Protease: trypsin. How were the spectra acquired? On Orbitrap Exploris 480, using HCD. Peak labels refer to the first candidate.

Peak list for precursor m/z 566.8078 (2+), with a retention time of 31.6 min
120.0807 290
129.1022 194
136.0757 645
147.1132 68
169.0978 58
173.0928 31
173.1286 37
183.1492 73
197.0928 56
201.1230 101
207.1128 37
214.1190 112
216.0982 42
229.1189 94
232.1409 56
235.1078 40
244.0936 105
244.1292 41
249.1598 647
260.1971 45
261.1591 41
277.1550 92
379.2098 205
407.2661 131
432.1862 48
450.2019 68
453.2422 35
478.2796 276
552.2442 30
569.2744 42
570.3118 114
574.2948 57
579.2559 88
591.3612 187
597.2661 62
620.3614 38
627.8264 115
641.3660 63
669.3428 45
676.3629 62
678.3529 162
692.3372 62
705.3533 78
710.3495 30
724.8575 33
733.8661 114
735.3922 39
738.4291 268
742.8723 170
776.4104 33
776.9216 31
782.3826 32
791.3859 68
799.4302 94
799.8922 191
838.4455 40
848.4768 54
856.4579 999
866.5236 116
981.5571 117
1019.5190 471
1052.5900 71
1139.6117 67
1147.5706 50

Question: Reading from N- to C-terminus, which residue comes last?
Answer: Lysine, i.e. K.

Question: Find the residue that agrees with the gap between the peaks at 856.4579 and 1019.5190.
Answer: The step is 163.0611; tyrosine (Y) has residue mass 163.0633 and matches it.

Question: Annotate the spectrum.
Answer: 147.1132: y1 | 260.1971: y2 | 407.2661: y3 | 641.3660: y5 | 799.4302: y7 | 856.4579: y8 | 1019.5190: y9 | 277.1550: b2 | 129.1022: y1-H2O | 838.4455: y8-H2O | 249.1598: a2 | 207.1128: int(YA-CO) | 216.0982: int(GGT) | 235.1078: int(YA) | 261.1591: int(FL) | 120.0807: immonium F | 136.0757: immonium Y

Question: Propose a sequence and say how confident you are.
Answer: IYGGTYAFLK (confident, 99%)

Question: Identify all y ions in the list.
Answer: y1, y2, y3, y5, y7, y8 and y9.

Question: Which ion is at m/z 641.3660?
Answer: m/z 641.3660: y5, the last 5 residues (YAFLK), charge 1+.

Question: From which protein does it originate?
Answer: Cystathionine gamma-lyase (Celly_3025, F0RCW0, Cellulophaga lytica), residues 107 to 116.